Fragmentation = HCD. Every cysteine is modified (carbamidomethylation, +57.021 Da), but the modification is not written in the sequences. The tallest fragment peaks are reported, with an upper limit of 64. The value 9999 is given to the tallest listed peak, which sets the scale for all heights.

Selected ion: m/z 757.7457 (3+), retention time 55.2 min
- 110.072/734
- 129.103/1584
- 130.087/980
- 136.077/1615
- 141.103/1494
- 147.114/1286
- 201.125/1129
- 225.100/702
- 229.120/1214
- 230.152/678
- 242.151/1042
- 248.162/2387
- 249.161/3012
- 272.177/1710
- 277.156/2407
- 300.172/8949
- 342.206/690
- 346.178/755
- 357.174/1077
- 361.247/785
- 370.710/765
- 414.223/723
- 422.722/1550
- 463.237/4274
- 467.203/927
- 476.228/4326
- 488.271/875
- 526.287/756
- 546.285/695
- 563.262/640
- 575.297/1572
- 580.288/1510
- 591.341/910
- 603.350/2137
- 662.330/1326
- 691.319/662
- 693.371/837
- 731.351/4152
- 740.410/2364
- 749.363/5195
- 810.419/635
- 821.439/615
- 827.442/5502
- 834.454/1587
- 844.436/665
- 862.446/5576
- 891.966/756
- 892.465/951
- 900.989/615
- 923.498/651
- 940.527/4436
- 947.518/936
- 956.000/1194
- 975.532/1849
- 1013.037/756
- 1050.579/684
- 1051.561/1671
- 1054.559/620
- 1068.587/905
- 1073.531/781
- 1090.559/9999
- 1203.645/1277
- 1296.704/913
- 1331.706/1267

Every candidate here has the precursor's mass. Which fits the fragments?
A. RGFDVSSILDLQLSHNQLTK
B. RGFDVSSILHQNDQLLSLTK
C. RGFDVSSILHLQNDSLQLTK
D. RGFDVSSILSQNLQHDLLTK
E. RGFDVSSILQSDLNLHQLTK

A; RGFDVSSILDLQLSHNQLTK. Compare the matched b and y ions: 24 for A, 12 for B, 13 for C, 12 for D and 13 for E.

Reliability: very high
Identified fragments: y1 = 147.114; y2 = 248.162; y3 = 361.247; y5 = 603.350; y6 = 740.410; y6²⁺ = 370.710; y7 = 827.442; y7²⁺ = 414.223; y8 = 940.527; y9 = 1068.587; y10²⁺ = 591.341; y11 = 1296.704; b4 = 476.228; b5 = 575.297; b6 = 662.330; b7 = 749.363; b8 = 862.446; b9 = 975.532; b9²⁺ = 488.271; b10 = 1090.559; b11 = 1203.645; b12 = 1331.706; b16²⁺ = 891.966; b17²⁺ = 956.000; y1-H2O = 129.103; y1-NH3 = 130.087; y2-H2O = 230.152; y7-NH3 = 810.419; y8-NH3 = 923.498; y9-H2O = 1050.579; y9-NH3 = 1051.561; y9-NH3²⁺ = 526.287; b7-H2O = 731.351; b8-H2O = 844.436; b8-H2O²⁺ = 422.722; b10-NH3 = 1073.531; b19-NH3²⁺ = 1054.559; a8 = 834.454; internal SI = 201.125; internal SH = 225.100; internal LD = 229.120; internal LQ = 242.151; internal ILD = 342.206; internal SHNQ = 467.203; imm(H) = 110.072; b16²⁺ isotope = 892.465